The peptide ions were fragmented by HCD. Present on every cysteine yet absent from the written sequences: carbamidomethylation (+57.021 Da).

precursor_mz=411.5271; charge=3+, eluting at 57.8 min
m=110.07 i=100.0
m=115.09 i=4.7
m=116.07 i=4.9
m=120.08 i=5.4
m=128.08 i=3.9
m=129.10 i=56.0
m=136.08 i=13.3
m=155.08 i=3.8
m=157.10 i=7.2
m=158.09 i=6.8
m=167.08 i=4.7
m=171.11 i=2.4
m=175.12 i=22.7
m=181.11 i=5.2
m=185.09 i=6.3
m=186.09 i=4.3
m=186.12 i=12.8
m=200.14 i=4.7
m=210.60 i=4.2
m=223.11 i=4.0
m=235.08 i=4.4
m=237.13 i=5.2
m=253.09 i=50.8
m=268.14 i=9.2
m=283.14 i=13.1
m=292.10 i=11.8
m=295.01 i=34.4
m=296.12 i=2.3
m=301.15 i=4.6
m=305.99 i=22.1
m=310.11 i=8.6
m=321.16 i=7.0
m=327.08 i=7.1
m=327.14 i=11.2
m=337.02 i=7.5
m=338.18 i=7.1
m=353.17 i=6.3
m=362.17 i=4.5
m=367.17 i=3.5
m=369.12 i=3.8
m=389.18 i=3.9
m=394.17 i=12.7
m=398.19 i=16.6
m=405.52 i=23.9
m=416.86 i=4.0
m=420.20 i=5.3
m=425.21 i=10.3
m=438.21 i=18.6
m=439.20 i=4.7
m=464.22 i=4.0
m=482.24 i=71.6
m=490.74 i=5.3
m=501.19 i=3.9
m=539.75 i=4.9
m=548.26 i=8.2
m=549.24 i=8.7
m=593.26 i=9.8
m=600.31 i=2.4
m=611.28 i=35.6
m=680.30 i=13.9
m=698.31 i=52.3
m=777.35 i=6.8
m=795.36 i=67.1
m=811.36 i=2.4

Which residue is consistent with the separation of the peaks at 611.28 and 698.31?
Spacing 87.03 -> serine (S), residue mass 87.03.

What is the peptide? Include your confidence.
HDGKPSEGSYR
Probability correct: 99%
Not ruled out: none

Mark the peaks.
175.12 [y1 +R], 338.18 [y2 +Y], 425.21 [y3 +S], 482.24 [y4 +G], 611.28 [y5 +E], 698.31 [y6 +S], 795.36 [y7 +P], 398.19 [y7 2+], 490.74 [y9 2+ +GK], 548.26 [y10 2+ +D], 253.09 [b2 +HD], 310.11 [b3 +G], 438.21 [b4 +K], 268.14 [b5 2+ +P], 158.09 [y1-NH3], 321.16 [y2-NH3], 464.22 [y4-H2O], 593.26 [y5-H2O], 680.30 [y6-H2O], 777.35 [y7-H2O], 389.18 [y7-H2O 2+], 539.75 [y10-NH3 2+], 235.08 [b2-H2O], 292.10 [b3-H2O], 420.20 [b4-H2O], 210.60 [b4-H2O 2+], 367.17 [b7-H2O 2+], 405.52 [p-H2O 3+], 157.10 [int. PS-CO], 167.08 [int. PS-H2O], 185.09 [int. PS], 186.12 [int. GK], 301.15 [int. DGK], 110.07 [Imm-H], 136.08 [Imm-Y]

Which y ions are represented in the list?
y1, y2, y3, y4, y5, y6, y7, y9 and y10.

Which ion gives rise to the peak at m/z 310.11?
The ion b3 accounts for m/z 310.11: the first 3 residues (HDG), charge 1+.

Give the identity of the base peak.
The annotation at m/z 110.07 is Imm-H, which stands for the immonium ion of histidine.

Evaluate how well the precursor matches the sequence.
The calculated m/z comes out at 411.5267, for an error of +1.1 ppm.